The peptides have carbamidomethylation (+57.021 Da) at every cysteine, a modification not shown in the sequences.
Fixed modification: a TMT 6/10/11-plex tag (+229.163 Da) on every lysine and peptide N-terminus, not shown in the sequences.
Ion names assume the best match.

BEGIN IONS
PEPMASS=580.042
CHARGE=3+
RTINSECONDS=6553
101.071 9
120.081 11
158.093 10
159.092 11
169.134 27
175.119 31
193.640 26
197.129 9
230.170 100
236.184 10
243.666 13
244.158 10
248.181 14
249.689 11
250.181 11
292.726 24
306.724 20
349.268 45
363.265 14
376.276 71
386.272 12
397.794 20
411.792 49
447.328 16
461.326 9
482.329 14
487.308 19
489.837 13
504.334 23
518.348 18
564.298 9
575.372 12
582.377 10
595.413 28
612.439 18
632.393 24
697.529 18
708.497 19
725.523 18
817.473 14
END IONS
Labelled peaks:
immonium Q 101.071
internal-PV-CO 169.134
b1++ 193.640
internal-PV 197.129
tag ion 230.170
y2-NH3++ 244.158
b2++ 250.181
b3++ 306.724
b4++ 363.265
y1+ 376.276
b1+ 386.272
b5++ 411.792
b6++ 461.326
b2-NH3+ 482.329
y2-NH3+ 487.308
b7++ 489.837
y2+ 504.334
b8++ 518.348
y3+ 575.372
b10++ 582.377
b3-NH3+ 595.413
b3+ 612.439
y4+ 632.393
a4+ 697.529
b4-NH3+ 708.497
b4+ 725.523
y7+ 817.473
Best candidate: RILIPVGGAGAQK
Reliability: high
Alternatives: none close
PTMs: only the fixed ones; Explained intensity: 73%; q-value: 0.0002; Order not fixed by the main ion series: none

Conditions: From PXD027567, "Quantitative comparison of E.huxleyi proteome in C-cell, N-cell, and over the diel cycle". The sample originates from Emiliania huxleyi. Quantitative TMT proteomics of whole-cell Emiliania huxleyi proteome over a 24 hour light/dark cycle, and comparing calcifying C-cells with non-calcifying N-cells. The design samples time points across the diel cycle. Proteolysis was carried out with trypsin. The mass spectrometer used was Q Exactive HF, with HCD as the fragmentation method.